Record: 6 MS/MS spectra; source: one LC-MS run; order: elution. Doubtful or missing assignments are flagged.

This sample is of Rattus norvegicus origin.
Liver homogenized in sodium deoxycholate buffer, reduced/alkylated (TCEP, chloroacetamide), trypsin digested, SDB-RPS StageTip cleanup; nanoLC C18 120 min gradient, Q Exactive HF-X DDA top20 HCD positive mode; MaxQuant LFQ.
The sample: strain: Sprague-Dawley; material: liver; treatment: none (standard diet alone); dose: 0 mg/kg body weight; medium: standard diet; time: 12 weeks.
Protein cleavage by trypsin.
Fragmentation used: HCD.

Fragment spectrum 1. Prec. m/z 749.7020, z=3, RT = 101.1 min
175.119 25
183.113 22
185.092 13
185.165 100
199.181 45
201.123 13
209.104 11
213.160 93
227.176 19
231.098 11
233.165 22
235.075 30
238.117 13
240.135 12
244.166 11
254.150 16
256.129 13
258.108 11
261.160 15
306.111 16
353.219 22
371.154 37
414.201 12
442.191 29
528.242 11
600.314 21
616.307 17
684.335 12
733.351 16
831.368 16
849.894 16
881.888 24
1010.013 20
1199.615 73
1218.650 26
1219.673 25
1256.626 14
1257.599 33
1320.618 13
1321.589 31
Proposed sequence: M(+15.99)SAQELSNGIPDSGHLYAALR via the M+1 peak (about even)
Ions assigned:
175.119 25 y1
183.113 22 n/a
185.092 13 n/a
185.165 100 n/a
199.181 45 n/a
201.123 13 n/a
209.104 11 n/a
213.160 93 n/a
227.176 19 n/a
231.098 11 n/a
233.165 22 n/a
235.075 30 b2
238.117 13 n/a
240.135 12 n/a
244.166 11 n/a
254.150 16 n/a
256.129 13 n/a
258.108 11 n/a
261.160 15 n/a
306.111 16 b3
353.219 22 n/a
371.154 37 n/a
414.201 12 n/a
442.191 29 n/a
528.242 11 n/a
600.314 21 y11++
616.307 17 n/a
684.335 12 n/a
733.351 16 n/a
831.368 16 n/a
849.894 16 n/a
881.888 24 n/a
1010.013 20 n/a
1199.615 73 y11
1218.650 26 n/a
1219.673 25 n/a
1256.626 14 n/a
1257.599 33 n/a
1320.618 13 n/a
1321.589 31 n/a

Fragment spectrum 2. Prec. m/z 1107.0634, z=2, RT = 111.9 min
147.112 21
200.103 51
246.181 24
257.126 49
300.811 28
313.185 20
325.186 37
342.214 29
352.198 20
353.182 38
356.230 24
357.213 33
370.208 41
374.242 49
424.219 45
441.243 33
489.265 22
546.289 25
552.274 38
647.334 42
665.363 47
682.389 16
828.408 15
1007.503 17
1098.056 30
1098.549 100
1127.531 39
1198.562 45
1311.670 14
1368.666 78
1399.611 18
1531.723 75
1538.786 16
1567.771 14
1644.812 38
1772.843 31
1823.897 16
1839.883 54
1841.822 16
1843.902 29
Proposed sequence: unidentified

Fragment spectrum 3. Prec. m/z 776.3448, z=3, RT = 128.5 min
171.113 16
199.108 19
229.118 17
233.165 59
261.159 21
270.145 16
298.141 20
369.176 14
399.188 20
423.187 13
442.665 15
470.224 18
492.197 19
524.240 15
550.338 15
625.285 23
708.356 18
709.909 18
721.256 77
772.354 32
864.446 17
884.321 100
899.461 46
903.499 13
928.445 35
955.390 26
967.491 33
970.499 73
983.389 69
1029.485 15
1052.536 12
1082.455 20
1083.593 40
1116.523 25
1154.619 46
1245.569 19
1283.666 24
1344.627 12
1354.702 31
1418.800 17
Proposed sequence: RGDAGAEYM(+31.99)VESTGVFTTM(+15.99)EK (less likely)
Ions assigned:
171.113 16 n/a
199.108 19 n/a
229.118 17 n/a
233.165 59 n/a
261.159 21 n/a
270.145 16 n/a
298.141 20 n/a
369.176 14 n/a
399.188 20 n/a
423.187 13 y3
442.665 15 n/a
470.224 18 n/a
492.197 19 b9++
524.240 15 y4
550.338 15 n/a
625.285 23 y5
708.356 18 y6-CH4SO
709.909 18 n/a
721.256 77 n/a
772.354 32 y6
864.446 17 y8-CH4SO
884.321 100 n/a
899.461 46 n/a
903.499 13 n/a
928.445 35 y8
955.390 26 a9
967.491 33 n/a
970.499 73 n/a
983.389 69 b9
1029.485 15 y9
1052.536 12 n/a
1082.455 20 b10
1083.593 40 n/a
1116.523 25 y10
1154.619 46 n/a
1245.569 19 y11
1283.666 24 n/a
1344.627 12 y12
1354.702 31 n/a
1418.800 17 n/a

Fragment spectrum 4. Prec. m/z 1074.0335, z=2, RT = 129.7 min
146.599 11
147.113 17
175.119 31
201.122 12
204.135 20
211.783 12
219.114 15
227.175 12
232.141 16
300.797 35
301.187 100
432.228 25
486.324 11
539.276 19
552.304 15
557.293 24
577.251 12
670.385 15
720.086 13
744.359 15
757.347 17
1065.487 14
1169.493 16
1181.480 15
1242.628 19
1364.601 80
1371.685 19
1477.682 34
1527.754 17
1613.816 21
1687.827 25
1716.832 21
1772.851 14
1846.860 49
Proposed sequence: SGLGELILPENEPGSSIMPGK with a sodium ion in place of a proton (+21.982 Da); the site is not settled (about even)
Ions assigned:
146.599 11 n/a
147.113 17 y1
175.119 31 n/a
201.122 12 internal-SI
204.135 20 y2
211.783 12 n/a
219.114 15 n/a
227.175 12 internal-LI
232.141 16 n/a
300.797 35 n/a
301.187 100 y3
432.228 25 y4
486.324 11 n/a
539.276 19 b6-H2O
552.304 15 n/a
557.293 24 b6
577.251 12 n/a
670.385 15 b7
720.086 13 n/a
744.359 15 n/a
757.347 17 n/a
1065.487 14 n/a
1169.493 16 n/a
1181.480 15 n/a
1242.628 19 n/a
1364.601 80 y13
1371.685 19 b13
1477.682 34 y14
1527.754 17 n/a
1613.816 21 n/a
1687.827 25 n/a
1716.832 21 n/a
1772.851 14 n/a
1846.860 49 b18

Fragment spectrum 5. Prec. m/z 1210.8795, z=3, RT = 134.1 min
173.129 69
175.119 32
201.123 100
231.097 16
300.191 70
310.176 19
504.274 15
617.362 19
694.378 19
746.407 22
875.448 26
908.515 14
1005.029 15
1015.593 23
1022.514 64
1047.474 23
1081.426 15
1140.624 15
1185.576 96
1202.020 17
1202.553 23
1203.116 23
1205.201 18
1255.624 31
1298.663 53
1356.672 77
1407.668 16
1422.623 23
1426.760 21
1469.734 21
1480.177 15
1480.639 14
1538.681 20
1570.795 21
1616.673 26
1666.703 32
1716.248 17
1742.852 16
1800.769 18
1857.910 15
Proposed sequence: TVVVNC(+57.02)NPETVSTDFDEC(+57.02)DKLYFEELSLER and a sodium ion in place of a proton (+21.982 Da), position not fixed by the fragments (highly likely)
Ions assigned:
173.129 69 a2
175.119 32 y1
201.123 100 b2
231.097 16 internal-ET
300.191 70 b3
310.176 19 n/a
504.274 15 y4
617.362 19 y5
694.378 19 n/a
746.407 22 y6
875.448 26 y7
908.515 14 n/a
1005.029 15 n/a
1015.593 23 n/a
1022.514 64 y8
1047.474 23 n/a
1081.426 15 n/a
1140.624 15 n/a
1185.576 96 y9
1202.020 17 n/a
1202.553 23 n/a
1203.116 23 n/a
1205.201 18 parent-NH3+++
1255.624 31 n/a
1298.663 53 y10
1356.672 77 n/a
1407.668 16 n/a
1422.623 23 y23++
1426.760 21 y11
1469.734 21 n/a
1480.177 15 n/a
1480.639 14 n/a
1538.681 20 b14
1570.795 21 n/a
1616.673 26 y26++
1666.703 32 n/a
1716.248 17 n/a
1742.852 16 n/a
1800.769 18 b16
1857.910 15 n/a

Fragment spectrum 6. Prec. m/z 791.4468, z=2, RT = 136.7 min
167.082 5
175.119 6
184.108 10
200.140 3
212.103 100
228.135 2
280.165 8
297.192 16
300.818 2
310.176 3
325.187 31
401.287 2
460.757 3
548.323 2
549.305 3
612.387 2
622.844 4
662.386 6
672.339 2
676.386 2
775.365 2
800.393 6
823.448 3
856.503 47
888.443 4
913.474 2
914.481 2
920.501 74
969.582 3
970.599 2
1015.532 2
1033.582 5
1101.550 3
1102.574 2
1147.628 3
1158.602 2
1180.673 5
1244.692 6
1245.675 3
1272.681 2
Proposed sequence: (-18.01)-ELIPNIPFQM(+15.99)LLR (more likely than not)
Ions assigned:
167.082 5 n/a
175.119 6 y1
184.108 10 n/a
200.140 3 n/a
212.103 100 n/a
228.135 2 n/a
280.165 8 n/a
297.192 16 n/a
300.818 2 n/a
310.176 3 n/a
325.187 31 internal-IPN
401.287 2 y3
460.757 3 y7++
548.323 2 y4
549.305 3 b5
612.387 2 y5-CH4SO
622.844 4 y10++
662.386 6 b6
672.339 2 n/a
676.386 2 y5
775.365 2 n/a
800.393 6 n/a
823.448 3 y6
856.503 47 y7-CH4SO
888.443 4 n/a
913.474 2 n/a
914.481 2 n/a
920.501 74 y7
969.582 3 y8-CH4SO
970.599 2 n/a
1015.532 2 n/a
1033.582 5 y8
1101.550 3 n/a
1102.574 2 n/a
1147.628 3 y9
1158.602 2 n/a
1180.673 5 n/a
1244.692 6 y10
1245.675 3 n/a
1272.681 2 n/a